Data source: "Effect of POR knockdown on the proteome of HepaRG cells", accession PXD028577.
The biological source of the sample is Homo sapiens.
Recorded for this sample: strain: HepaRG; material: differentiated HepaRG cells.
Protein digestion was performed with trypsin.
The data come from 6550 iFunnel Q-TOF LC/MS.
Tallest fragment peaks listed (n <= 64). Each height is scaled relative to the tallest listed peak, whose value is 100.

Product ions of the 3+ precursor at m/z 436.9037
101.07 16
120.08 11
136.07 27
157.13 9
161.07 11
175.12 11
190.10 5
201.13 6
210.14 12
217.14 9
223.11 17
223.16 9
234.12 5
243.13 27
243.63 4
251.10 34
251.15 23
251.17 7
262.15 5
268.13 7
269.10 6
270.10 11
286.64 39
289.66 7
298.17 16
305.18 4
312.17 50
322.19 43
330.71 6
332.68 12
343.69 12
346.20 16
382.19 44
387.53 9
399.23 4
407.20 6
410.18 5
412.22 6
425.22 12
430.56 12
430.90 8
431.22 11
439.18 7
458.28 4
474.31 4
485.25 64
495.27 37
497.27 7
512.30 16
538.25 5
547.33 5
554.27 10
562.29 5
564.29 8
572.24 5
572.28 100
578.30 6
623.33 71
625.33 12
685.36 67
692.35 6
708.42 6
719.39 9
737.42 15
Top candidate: LHMLQISYFR via the M+1 peak
Confidence: 90%
PTMs: none | Calculated mass: 1306.6856 Da | Share of listed intensity explained: 68% | Backbone bonds with an ion: 8 of 9 | Observed mass: 1307.689 Da (M+1 peak)
Annotated peaks: {"Imm-Q": 101.07, "Imm-F": 120.08, "Imm-Y": 136.07, "y_1+": 175.12, "int. SY-CO": 223.11, "a_2+": 223.16, "y_3++": 243.13, "int. SY": 251.10, "b_2+": 251.15, "y_4++": 286.64, "b_5++": 312.17, "y_2+": 322.19, "b_3+": 382.19, "b_7++": 412.22, "parent-NH3+++": 430.90, "y_3+": 485.25, "b_4+": 495.27, "y_4-H2O+": 554.27, "y_4+": 572.28, "b_5+": 623.33, "y_5+": 685.36, "b_6-NH3+": 719.39}